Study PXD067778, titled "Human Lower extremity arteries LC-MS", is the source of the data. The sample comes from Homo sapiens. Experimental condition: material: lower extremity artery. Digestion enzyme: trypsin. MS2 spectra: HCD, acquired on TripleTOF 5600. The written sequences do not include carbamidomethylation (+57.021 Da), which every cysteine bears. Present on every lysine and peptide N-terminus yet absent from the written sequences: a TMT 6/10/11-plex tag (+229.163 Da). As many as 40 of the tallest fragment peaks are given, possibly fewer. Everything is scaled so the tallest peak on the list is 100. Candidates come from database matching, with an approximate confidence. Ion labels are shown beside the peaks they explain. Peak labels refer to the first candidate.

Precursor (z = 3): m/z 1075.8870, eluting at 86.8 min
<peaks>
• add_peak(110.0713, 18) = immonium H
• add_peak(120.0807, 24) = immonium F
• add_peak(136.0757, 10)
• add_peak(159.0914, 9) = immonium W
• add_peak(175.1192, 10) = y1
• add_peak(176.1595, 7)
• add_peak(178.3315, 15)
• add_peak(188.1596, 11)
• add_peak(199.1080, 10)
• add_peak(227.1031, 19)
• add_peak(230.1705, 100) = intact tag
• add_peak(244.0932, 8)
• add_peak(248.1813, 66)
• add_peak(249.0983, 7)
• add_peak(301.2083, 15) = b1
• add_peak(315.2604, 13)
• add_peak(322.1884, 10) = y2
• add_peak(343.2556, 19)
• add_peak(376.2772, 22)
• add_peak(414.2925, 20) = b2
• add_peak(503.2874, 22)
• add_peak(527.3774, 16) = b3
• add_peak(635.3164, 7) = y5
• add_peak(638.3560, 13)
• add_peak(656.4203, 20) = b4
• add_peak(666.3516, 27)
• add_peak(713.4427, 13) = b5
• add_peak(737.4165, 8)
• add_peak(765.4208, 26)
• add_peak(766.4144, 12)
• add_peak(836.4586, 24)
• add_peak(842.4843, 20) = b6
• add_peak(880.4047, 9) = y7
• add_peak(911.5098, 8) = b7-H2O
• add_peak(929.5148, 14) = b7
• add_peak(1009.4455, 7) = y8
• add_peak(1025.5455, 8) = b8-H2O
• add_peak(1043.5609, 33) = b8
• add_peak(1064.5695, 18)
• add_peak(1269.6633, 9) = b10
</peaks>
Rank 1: ALLEGESNPEIVIWAEHVENMPSEFR
Match confidence: 90%
Formula: C141[13C]4H222N35[15N]O45S; Theoretical neutral mass: 3224.6015 Da; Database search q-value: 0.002; From protein: Synemin (SYNM, O15061); Precursor neutral mass: 3224.639 Da; Order not shown by the fragments: P9-E10, I11-V18, N20-M21, P22-E24